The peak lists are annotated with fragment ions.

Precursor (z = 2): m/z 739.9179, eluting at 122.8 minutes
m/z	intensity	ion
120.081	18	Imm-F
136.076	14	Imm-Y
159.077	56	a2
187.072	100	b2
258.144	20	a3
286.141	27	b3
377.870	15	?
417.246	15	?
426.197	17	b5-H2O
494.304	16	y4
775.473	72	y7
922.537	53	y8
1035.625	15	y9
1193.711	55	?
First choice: DAVSALFPLAYALK (probable, 90%)
Monoisotopic mass: 1477.8181 Da; Error: +2.1 ppm; Matched intensity: 83%; Bond coverage: 6 of 13; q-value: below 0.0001; Residues whose order the peaks leave open: D1-A2, S4-A5, P8-A10, Y11-K14

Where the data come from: Biological source: Microbacterium sp. Sample details: strain: HG3. Digested with trypsin. The instrument in this experiment was Q Exactive HF.